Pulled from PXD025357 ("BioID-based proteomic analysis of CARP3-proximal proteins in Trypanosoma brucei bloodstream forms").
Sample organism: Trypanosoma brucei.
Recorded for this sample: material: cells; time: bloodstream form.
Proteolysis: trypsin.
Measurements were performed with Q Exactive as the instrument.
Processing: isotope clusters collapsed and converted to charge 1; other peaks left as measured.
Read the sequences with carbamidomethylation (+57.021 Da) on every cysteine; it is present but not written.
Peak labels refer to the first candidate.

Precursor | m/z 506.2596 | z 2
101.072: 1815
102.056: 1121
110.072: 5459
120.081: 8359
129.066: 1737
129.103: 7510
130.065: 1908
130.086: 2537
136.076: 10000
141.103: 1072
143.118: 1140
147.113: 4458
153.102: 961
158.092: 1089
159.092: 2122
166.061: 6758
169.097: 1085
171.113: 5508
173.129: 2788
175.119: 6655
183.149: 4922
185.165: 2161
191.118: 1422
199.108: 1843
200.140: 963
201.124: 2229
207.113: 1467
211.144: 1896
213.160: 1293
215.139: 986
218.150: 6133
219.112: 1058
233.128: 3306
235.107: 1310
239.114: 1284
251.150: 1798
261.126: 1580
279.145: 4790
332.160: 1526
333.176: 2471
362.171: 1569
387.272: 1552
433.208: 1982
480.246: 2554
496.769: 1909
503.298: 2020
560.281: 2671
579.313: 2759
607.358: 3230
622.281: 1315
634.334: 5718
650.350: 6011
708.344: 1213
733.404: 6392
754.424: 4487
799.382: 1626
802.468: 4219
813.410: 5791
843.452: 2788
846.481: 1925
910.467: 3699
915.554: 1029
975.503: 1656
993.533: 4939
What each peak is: y1 at 147.113 | y2 at 218.150 | y3 at 333.176 | y4 at 480.246 | y5 at 579.313 | y6 at 650.350 | y7 at 813.410 | y8 at 910.467 | b2 at 199.108 | b3 at 362.171 | b4 at 433.208 | y1-H2O at 129.103 | y1-NH3 at 130.086 | y2-H2O at 200.140 | y2-NH3 at 201.124 | a2 at 171.113 | PYA internal at 332.160 | imm(F) at 120.081 | imm(Y) at 136.076
Best hit: TPYAVFDAK
How sure: high
Close rivals: none in contention
Modified residues: none | Calculated mass: 1010.5073 Da | Mass error: -2.6 ppm | Matched intensity: 41% | Protein: GAF domain-containing protein (Tb05.30H13.220, Q57VD8) | Protein positions: 401-409 | Taxon: Trypanosoma brucei | Precursor neutral mass: 1010.505 Da | Order not fixed by the main ion series: none